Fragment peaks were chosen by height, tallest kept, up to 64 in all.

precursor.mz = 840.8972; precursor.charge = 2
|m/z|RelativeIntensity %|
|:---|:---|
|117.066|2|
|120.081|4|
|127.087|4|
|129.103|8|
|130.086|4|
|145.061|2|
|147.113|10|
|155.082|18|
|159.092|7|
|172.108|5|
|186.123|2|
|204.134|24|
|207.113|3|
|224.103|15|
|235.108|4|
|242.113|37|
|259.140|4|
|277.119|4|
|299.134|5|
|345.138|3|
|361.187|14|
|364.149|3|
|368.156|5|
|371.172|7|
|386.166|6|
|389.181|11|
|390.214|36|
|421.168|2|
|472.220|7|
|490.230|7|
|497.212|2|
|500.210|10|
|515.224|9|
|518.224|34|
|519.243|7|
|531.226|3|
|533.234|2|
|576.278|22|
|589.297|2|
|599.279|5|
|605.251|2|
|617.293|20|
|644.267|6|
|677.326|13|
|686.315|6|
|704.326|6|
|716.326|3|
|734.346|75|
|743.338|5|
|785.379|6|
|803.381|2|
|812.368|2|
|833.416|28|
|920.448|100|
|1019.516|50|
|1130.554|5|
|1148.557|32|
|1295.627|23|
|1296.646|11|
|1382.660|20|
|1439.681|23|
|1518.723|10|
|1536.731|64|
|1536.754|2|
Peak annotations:
y1: 147.11
y2: 204.13
y3: 390.21
y5: 576.28
y6: 677.33
y7: 734.35
y8: 833.42
y9: 920.45
y10: 1019.52
y11: 1148.56
y12: 1295.63
y13: 1382.66
y14: 1439.68
y15: 1536.73
b2: 145.06
b3: 242.11
b4: 299.13
b5: 386.17
b6: 533.23
y1-H2O: 129.10
y1-NH3: 130.09
y2-H2O: 186.12
y11-H2O: 1130.55
y15-H2O: 1518.72
y16-H2O++: 803.38
b3-H2O: 224.10
b5-H2O: 368.16
b6-H2O: 515.22
b7-H2O: 644.27
b8-H2O: 743.34
a2: 117.07
internal PG-CO: 127.09
internal PG: 155.08
internal SF-CO: 207.11
internal SF: 235.11
internal FE: 277.12
internal GTGE: 345.14
internal SFE: 364.15
internal PGSF: 389.18
internal PGSFE: 518.22
internal PGSFEV: 617.29
Imm-F: 120.08
Imm-W: 159.09
Proposed peptides: {"GSPGSFEVSVGTGEWGK": 0.99}
Formula: C74H109N19O26 | Precursor mass error: +0.4 ppm | Matched intensity: 87% | Bonds covered: 14 of 16 | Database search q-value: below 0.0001 | Species: Nitrososphaera viennensis | Precursor neutral mass: 1679.780 Da | Residues the ladder does not order: G1-S2, G13-E14

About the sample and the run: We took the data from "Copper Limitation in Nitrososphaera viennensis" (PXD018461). organism=Nitrososphaera viennensis EN76. Recorded for this sample: strain: EN76; material: cells; treatment: copper limitation (TETA chelator); time: 13 days; extract: TRIzol protein extract. Protease used: trypsin. Acquisition was done on Q Exactive Plus. The peak lists were processed by MaxQuant, which moves fragments of known charge to their 1+ m/z.